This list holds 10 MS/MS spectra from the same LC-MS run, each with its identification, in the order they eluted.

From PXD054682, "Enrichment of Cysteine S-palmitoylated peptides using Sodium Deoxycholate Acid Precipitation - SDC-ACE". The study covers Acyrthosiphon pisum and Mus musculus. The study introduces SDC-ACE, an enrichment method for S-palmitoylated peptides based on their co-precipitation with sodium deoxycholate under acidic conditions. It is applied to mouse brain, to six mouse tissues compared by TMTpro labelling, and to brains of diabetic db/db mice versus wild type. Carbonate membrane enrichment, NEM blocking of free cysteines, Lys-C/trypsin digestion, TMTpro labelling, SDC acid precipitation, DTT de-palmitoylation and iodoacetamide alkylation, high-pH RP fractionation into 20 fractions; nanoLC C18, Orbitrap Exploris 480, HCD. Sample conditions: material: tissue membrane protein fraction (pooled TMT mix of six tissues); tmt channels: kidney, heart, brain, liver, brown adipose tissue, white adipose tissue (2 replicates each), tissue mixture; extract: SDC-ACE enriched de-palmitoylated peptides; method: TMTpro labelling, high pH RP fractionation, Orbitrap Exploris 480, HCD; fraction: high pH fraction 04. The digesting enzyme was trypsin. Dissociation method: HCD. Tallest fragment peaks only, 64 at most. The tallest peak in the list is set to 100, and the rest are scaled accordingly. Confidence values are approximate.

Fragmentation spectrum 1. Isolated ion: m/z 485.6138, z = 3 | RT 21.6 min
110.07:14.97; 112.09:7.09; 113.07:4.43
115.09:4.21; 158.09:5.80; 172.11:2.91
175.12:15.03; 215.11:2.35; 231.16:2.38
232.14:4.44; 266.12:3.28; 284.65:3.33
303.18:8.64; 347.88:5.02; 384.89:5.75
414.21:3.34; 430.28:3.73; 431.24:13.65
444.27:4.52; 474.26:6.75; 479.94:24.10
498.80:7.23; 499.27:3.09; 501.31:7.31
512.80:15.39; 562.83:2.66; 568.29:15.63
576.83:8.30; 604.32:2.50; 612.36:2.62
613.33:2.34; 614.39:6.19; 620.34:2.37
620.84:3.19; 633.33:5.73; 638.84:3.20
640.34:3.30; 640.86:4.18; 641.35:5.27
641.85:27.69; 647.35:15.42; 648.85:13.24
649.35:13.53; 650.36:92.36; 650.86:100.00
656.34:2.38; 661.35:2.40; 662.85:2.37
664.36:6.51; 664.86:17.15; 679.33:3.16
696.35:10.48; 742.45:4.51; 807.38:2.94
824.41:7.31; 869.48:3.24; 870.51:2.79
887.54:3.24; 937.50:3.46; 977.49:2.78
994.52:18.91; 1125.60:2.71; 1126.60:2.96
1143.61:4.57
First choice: [TMTpro]-RGLQQHQAGR
Confidence: 99%
Modified residues: a TMTpro tag on the N-terminus
Chemical formula: C54[13C]7H104N22[15N]2O17
Order taken from the database: none
Peak assignments:
mz,ion
175.12,y1
232.14,y2
303.18,y3
431.24,y4
568.29,y5
284.65,y5++
696.35,y6
824.41,y7
937.50,y8
994.52,y9
231.16,b1++
887.54,b5
444.27,b5++
512.80,b6++
576.83,b7++
612.36,b8++
640.86,b9++
158.09,y1-NH3
215.11,y2-NH3
414.21,y4-NH3
679.33,y6-NH3
807.38,y7-NH3
977.49,y9-NH3
501.31,b2-NH3
614.39,b3-NH3
742.45,b4-NH3
870.51,b5-NH3
479.94,parent-NH3+++
110.07,immonium H
112.09,immonium R-NH3
641.35,b9++ iso1

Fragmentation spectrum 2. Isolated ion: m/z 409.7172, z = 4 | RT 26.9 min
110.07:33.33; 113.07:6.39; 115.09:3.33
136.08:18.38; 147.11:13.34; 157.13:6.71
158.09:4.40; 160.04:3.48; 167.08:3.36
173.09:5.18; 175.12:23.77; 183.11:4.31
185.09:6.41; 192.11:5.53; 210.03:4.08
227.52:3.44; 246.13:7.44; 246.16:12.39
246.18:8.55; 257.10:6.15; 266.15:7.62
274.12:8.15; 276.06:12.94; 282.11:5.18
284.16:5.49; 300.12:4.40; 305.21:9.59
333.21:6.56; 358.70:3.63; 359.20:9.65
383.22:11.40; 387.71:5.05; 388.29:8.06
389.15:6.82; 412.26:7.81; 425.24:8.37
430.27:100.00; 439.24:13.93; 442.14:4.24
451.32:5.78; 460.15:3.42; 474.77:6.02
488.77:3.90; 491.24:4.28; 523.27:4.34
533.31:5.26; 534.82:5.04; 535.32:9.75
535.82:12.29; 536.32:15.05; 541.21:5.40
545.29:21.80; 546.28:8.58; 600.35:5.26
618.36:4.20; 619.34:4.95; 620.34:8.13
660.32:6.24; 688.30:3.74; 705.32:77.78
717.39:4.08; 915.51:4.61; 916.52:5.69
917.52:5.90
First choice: [TMTpro]-RQC[Carbamidomethyl]QVNYHAR
Confidence: 99%
Modified residues: a TMTpro tag on the N-terminus and carbamidomethylation on C3
Chemical formula: C62[13C]7H111N23[15N]2O19S
Order taken from the database: R1-Q4
Peak assignments:
mz,ion
175.12,y1
246.16,y2
383.22,y3
192.11,y3++
546.28,y4
660.32,y5
439.24,b4++
488.77,b5++
158.09,y1-NH3
110.07,immonium H
136.08,immonium Y
305.21,cleaved tag

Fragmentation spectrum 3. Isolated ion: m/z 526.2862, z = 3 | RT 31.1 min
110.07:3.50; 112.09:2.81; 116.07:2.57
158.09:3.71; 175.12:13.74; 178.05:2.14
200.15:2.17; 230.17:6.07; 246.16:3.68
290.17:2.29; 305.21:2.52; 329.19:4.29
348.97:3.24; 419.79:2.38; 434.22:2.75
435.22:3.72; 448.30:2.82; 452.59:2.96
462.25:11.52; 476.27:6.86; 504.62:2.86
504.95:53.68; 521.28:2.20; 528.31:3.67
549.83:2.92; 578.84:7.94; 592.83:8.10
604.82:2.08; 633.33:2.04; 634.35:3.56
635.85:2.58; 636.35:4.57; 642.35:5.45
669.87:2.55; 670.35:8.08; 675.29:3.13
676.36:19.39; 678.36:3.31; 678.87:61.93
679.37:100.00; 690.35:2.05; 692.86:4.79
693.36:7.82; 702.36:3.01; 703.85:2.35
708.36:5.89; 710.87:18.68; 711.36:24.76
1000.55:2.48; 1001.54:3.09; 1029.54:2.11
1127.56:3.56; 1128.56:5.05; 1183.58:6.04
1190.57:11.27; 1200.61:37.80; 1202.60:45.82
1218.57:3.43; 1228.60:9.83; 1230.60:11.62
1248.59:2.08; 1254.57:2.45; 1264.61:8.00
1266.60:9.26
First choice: [TMTpro]-TK[TMTpro]GC[Carbamidomethyl]EM[Oxidation]AR
Confidence: 90%
Modified residues: a TMTpro tag on the N-terminus, a TMTpro tag on K2, carbamidomethylation on C4 and oxidation on M6
Chemical formula: C52[13C]14H115N15[15N]4O20S2
Order taken from the database: T1-K2
Peak assignments:
mz,ion
175.12,y1
246.16,y2
419.79,b2++
448.30,b3++
528.31,b4++
592.83,b5++
158.09,y1-NH3
329.19,y3-CH4SO
675.29,y6-CH4SO
692.86,b7-H2O++
693.36,b7-NH3++
504.95,parent-CH4SO+++
112.09,immonium R-NH3
305.21,cleaved tag

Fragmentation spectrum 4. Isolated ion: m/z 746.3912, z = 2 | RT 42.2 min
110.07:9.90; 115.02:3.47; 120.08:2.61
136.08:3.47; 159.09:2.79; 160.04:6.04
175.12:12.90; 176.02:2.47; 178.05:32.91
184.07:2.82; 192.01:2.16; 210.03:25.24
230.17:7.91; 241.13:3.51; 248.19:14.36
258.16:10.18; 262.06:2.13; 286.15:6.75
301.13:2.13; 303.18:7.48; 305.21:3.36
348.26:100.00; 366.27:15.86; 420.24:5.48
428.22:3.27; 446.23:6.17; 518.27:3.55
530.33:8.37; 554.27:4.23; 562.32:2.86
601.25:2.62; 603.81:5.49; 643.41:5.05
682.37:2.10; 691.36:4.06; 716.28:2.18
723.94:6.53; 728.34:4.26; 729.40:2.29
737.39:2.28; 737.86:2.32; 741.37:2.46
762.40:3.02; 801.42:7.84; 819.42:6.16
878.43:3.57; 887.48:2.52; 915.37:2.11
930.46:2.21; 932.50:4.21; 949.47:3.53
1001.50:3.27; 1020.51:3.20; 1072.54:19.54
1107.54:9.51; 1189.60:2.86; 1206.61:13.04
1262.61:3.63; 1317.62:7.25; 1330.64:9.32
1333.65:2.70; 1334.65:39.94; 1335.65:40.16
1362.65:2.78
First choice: [TMTpro]-DAAEAGLQEQR
Confidence: 99%
Modified residues: a TMTpro tag on the N-terminus
Chemical formula: C55[13C]7H103N17[15N]2O23
Order taken from the database: Q8-E9
Peak assignments:
mz,ion
175.12,y1
303.18,y2
801.42,y7
930.46,y8
1001.50,y9
1072.54,y10
420.24,b1
562.32,b3
691.36,b4
762.40,b5
819.42,b6
932.50,b7
1189.60,b9
286.15,y2-NH3
737.39,parent-H2O++
305.21,cleaved tag

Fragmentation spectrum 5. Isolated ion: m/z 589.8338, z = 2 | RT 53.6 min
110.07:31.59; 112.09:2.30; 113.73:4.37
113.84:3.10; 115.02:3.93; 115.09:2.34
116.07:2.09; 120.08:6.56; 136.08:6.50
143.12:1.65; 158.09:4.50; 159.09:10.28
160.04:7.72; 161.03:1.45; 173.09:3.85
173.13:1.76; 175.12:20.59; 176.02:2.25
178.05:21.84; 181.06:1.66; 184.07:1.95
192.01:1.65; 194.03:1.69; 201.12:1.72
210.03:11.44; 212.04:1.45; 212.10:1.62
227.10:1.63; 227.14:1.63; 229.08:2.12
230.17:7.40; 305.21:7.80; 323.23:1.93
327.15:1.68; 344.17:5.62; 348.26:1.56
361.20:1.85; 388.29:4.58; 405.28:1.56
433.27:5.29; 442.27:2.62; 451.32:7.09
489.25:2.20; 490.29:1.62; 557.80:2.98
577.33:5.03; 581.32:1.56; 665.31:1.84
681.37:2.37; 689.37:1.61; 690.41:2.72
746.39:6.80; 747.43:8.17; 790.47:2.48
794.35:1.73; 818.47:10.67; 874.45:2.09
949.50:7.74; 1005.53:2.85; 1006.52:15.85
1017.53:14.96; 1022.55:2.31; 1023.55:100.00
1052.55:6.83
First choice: [TMTpro]-QGSIGAWR
Confidence: 99%
Modified residues: a TMTpro tag on the N-terminus
Chemical formula: C46[13C]7H84N14[15N]2O14
Order taken from the database: none
Peak assignments:
mz,ion
175.12,y1
361.20,y2
489.25,y4
689.37,y6
746.39,y7
433.27,b1
490.29,b2
577.33,b3
690.41,b4
747.43,b5
818.47,b6
158.09,y1-NH3
344.17,y2-NH3
405.28,a1
790.47,a6
581.32,parent-NH3++
112.09,immonium R-NH3
159.09,immonium W
305.21,cleaved tag

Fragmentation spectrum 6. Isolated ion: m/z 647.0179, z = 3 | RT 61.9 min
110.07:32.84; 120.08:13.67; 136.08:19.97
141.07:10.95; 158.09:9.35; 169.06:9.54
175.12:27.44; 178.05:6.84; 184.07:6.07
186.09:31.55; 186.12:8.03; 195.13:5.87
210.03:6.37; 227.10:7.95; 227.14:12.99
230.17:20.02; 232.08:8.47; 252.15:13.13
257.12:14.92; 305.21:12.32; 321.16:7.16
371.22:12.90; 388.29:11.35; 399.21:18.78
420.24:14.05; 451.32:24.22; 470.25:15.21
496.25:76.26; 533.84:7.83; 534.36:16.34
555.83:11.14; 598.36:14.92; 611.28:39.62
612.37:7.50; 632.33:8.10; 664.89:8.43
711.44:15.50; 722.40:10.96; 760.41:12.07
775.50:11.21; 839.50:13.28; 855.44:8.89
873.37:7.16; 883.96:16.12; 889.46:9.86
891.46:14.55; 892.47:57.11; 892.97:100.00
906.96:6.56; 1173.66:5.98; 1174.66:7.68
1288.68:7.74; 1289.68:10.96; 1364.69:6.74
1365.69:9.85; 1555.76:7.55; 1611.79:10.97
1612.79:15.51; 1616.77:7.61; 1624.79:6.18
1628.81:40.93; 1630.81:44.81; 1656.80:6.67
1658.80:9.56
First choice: [TMTpro]-DITK[TMTpro]FDDGTYR
Confidence: 99%
Modified residues: a TMTpro tag on the N-terminus and a TMTpro tag on K4
Chemical formula: C74[13C]14H137N17[15N]4O27
Order taken from the database: I2-K4, F5-D6, G8-Y10
Peak assignments:
mz,ion
175.12,y1
496.25,y4
611.28,y5
873.37,y7
760.41,y10++
420.24,b1
533.84,b4++
664.89,b6++
722.40,b7++
158.09,y1-NH3
321.16,y2-NH3
120.08,immonium F
136.08,immonium Y
305.21,cleaved tag

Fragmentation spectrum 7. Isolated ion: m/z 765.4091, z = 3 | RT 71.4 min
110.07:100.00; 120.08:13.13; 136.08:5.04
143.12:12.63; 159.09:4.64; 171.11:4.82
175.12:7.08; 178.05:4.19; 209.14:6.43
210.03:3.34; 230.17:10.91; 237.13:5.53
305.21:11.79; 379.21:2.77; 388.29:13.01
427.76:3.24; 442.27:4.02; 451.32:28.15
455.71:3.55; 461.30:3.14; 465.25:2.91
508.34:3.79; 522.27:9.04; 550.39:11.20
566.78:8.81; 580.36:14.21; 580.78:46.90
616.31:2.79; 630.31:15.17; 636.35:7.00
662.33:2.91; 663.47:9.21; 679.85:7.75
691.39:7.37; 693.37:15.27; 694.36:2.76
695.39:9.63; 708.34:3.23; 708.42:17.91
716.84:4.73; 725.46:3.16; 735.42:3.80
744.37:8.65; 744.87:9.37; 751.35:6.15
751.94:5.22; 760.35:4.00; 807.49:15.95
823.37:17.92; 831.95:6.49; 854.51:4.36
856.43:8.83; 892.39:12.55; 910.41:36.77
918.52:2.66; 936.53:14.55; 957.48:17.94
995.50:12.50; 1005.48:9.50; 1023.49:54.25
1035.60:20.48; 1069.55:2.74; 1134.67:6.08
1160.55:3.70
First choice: [TMTpro]-GC[Carbamidomethyl]WDSIHVVEVQEK[TMTpro]
Confidence: 98%
Modified residues: a TMTpro tag on the N-terminus, carbamidomethylation on C2 and a TMTpro tag on K14
Chemical formula: C89[13C]14H162N22[15N]4O30S
Order taken from the database: G1-C2
Peak assignments:
mz,ion
451.32,y1
580.36,y2
708.42,y3
807.49,y4
936.53,y5
1035.60,y6
1134.67,y7
522.27,b2
708.34,b3
823.37,b4
910.41,b5
1023.49,b6
1160.55,b7
580.78,b7++
630.31,b8++
679.85,b9++
744.37,b10++
691.39,y3-NH3
918.52,y5-H2O
892.39,b5-H2O
1005.48,b6-H2O
995.50,a6
209.14,int. HV-CO
237.13,int. HV
465.25,int. HVVE
110.07,immonium H
159.09,immonium W
305.21,cleaved tag
744.87,b10++ iso1

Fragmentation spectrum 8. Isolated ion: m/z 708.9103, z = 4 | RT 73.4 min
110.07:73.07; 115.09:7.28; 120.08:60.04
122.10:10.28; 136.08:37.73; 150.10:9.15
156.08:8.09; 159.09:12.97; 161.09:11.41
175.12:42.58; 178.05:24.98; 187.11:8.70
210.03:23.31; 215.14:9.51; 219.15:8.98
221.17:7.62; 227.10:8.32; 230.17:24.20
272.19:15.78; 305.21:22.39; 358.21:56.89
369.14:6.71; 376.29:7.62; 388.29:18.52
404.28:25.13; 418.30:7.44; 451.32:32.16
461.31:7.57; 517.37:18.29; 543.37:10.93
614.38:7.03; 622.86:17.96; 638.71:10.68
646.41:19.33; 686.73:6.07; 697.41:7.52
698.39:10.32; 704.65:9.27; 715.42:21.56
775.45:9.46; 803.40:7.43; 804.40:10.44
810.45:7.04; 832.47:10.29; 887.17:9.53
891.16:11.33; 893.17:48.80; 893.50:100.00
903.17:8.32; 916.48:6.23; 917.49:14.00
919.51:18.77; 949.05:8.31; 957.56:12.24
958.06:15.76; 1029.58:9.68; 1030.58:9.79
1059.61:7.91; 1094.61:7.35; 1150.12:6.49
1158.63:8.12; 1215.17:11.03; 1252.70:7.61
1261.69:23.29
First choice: [TMTpro]-VIEEGSPAEK[TMTpro]AGLLDGDRVLR
Confidence: 90%
Modified residues: a TMTpro tag on the N-terminus and a TMTpro tag on K10
Chemical formula: C111[13C]14H212N30[15N]4O39
Order taken from the database: P7-D15, G16-D17, R18-L20
Peak assignments:
mz,ion
175.12,y1
543.37,y4
272.19,y4++
715.42,y6
358.21,y6++
957.56,y15++
638.71,y15+++
1029.58,y17++
686.73,y17+++
1158.63,y19++
1215.17,y20++
810.45,y20+++
404.28,b1
517.37,b2
646.41,b3
775.45,b4
832.47,b5
919.51,b6
1059.61,b15++
697.41,y6-H2O
698.39,y6-NH3
949.05,y15-NH3++
1150.12,y19-NH3++
376.29,a1
704.65,parent-NH3++++
305.21,cleaved tag
958.06,y15++ iso1

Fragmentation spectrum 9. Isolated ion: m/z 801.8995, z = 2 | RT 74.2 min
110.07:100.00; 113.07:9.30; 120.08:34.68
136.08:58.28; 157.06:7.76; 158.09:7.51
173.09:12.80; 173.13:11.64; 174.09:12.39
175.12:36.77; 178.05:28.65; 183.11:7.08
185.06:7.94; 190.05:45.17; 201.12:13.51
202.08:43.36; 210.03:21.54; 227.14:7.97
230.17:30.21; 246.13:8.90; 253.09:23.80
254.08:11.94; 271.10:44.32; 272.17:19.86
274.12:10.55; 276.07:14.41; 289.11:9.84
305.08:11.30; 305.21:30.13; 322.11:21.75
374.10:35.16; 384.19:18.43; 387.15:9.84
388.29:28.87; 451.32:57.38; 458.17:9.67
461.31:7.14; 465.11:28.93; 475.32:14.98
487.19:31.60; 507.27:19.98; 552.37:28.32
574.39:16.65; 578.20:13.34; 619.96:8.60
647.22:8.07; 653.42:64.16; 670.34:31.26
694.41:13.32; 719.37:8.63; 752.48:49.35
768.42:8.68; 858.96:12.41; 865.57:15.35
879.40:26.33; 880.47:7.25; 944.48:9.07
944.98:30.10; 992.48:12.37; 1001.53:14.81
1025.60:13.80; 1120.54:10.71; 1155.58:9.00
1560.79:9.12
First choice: [Acetyl]-M[Oxidation]DC[Carbamidomethyl]LC[Carbamidomethyl]IVTTK[TMTpro]
Confidence: 99%
Modified residues: acetylation on the N-terminus, oxidation on M1, carbamidomethylation on C3, carbamidomethylation on C5 and a TMTpro tag on K10
Chemical formula: C60[13C]7H116N14[15N]2O22S3
Order taken from the database: none
Peak assignments:
mz,ion
451.32,y1
552.37,y2
653.42,y3
752.48,y4
865.57,y5
1025.60,y6
190.05,b1
305.08,b2
465.11,b3
578.20,b4
305.21,cleaved tag

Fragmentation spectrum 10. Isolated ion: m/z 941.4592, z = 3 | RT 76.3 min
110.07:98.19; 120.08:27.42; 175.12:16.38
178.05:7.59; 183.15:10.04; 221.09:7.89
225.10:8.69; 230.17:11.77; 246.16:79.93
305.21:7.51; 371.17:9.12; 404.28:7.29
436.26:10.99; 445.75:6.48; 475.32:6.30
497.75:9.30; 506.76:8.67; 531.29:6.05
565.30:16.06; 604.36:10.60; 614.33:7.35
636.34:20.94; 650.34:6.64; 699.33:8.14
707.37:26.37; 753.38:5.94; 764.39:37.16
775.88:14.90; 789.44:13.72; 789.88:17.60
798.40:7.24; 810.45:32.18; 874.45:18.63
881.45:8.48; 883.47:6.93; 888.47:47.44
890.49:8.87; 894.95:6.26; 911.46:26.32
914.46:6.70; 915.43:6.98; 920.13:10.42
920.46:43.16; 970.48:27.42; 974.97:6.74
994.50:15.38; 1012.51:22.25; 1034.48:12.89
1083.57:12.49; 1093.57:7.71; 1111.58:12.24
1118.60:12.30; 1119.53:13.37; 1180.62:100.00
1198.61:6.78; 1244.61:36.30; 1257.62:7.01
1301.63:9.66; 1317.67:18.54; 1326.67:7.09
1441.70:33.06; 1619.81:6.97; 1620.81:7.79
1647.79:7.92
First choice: [TMTpro]-MEAAGFTVSGADHPIC[Carbamidomethyl]PVM[Oxidation]LGDAR
Confidence: 99%
Modified residues: a TMTpro tag on the N-terminus, carbamidomethylation on C16 and oxidation on M19
Chemical formula: C114[13C]7H193N31[15N]2O38S3
Order taken from the database: G10-A11, P14-I15, P17-M19, L20-D22
Peak assignments:
mz,ion
175.12,y1
246.16,y2
531.29,y5
874.45,y8
1034.48,y9
1244.61,y11
436.26,b1
565.30,b2
636.34,b3
707.37,b4
764.39,b5
911.46,b6
1012.51,b7
1111.58,b8
1198.61,b9
1326.67,b11
1441.70,b12
789.88,b13++
894.95,b15++
974.97,b16++
614.33,y6-CH4SO
810.45,y8-CH4SO
970.48,y9-CH4SO
1083.57,y10-CH4SO
1180.62,y11-CH4SO
1317.67,y12-CH4SO
1647.79,y16-CH4SO
994.50,b7-H2O
1093.57,b8-H2O
883.47,a6
920.13,parent-CH4SO+++
371.17,int. PIC[Carbamidomethyl]
110.07,immonium H
120.08,immonium F
305.21,cleaved tag